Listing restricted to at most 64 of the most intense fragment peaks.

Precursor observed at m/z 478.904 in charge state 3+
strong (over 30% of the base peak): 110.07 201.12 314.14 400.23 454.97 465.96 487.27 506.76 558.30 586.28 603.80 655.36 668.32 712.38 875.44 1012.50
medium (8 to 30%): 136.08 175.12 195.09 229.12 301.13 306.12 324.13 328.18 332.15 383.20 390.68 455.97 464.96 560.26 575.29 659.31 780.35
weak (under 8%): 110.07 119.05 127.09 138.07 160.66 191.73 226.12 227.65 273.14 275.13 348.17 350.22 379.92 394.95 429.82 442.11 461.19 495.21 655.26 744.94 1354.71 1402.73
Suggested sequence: VEGHHYGPASPQR (99%)
Modified residues: none; Chemical formula: C62H91N21O19; Explained intensity: 76%; Bond coverage: 11 of 12; Organism: Homo sapiens; Precursor neutral mass: 1433.690 Da
Fragment assignments: 110.07 = Imm-H; 136.08 = Imm-Y; 175.12 = y(1)+; 195.09 = internal GH; 201.12 = a(2)+; 226.12 = internal PQ; 229.12 = b(2)+; 273.14 = internal HY-CO; 275.13 = internal HH; 301.13 = internal HY; 306.12 = internal EGH-H2O; 324.13 = internal EGH; 328.18 = y(6)++; 332.15 = internal GHH; 383.20 = y(3)-NH3+; 390.68 = b(7)++; 400.23 = y(3)+; 461.19 = internal EGHH; 487.27 = y(4)+; 495.21 = internal GHHY; 506.76 = y(9)++; 558.30 = y(5)+; 560.26 = b(5)+; 575.29 = y(10)++; 603.80 = y(11)++; 655.36 = y(6)+; 659.31 = y(12)-H2O++; 668.32 = y(12)++; 712.38 = y(7)+; 780.35 = b(7)+; 875.44 = y(8)+; 1012.50 = y(9)+

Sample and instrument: The biological source of the sample is Homo sapiens. Ions fragmented via HCD.